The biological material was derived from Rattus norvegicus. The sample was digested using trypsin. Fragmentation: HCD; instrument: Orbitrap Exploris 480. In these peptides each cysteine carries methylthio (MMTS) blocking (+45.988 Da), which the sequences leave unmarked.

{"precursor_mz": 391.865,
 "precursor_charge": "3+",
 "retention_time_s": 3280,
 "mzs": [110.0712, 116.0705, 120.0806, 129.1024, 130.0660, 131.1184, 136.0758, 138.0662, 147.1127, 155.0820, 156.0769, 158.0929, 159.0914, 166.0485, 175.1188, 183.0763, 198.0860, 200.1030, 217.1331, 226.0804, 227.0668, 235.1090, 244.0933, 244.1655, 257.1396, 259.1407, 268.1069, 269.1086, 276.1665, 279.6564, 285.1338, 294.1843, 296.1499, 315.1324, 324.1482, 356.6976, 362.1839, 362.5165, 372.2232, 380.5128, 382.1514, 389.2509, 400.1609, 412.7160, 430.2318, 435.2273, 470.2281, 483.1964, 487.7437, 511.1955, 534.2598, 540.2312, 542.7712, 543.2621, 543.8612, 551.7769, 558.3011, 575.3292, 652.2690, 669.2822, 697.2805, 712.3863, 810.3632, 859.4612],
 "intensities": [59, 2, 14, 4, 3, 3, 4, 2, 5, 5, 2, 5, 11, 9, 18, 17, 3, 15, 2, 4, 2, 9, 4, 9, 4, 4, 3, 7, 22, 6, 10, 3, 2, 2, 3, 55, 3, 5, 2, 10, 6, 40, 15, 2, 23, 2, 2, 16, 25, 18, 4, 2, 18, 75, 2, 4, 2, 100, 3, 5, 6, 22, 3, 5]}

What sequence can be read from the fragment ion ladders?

A neutral mass of 1172.573 Da follows from the precursor at m/z 391.865 with charge 3+.

y ladder, read from the C-terminal end, beginning with water plus a proton (19.018):
y1 175.1188: +156.1010 = R
y2 276.1665: +101.0477 = T
y3 389.2509: +113.0844 = L/I
y4 575.3292: +186.0783 = W
y5 712.3863: +137.0571 = H
y6 859.4612: +147.0749 = F
From the end of the y ladder to the whole peptide (MH+): 314.12 = maybe Q + W; order not shown

We read the b series from the N-terminus, starting from a proton (1.007):
b2 200.1030: +199.0957 = maybe A + Q; order not shown
b3 315.1324: +115.0294 = D

From these steps alone: (199.0957 Da)DFHWLTR. Read L as L or I.

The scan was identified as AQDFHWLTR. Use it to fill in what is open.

The gap of 199.0957 is AQ, calculated 199.096.
Total: 1172.573 Da calculated, 1172.573 Da from the precursor.

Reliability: secure
Annotated peaks: 175.12 [y_1]; 276.17 [y_2]; 389.25 [y_3]; 575.33 [y_4]; 712.39 [y_5]; 356.70 [y_5++]; 859.46 [y_6]; 430.23 [y_6++]; 487.74 [y_7++]; 551.78 [y_8++]; 200.10 [b_2]; 315.13 [b_3]; 158.09 [y_1-NH3]; 259.14 [y_2-NH3]; 372.22 [y_3-NH3]; 558.30 [y_4-NH3]; 279.66 [y_4-NH3++]; 542.77 [y_8-H2O++]; 543.26 [y_8-NH3++]; 183.08 [b_2-NH3]; 244.09 [int QD]; 257.14 [int FH-CO]; 285.13 [int FH]; 296.15 [int HW-CO]; 324.15 [int HW]; 400.16 [int DFH]; 110.07 [immonium H]; 120.08 [immonium F]; 159.09 [immonium W]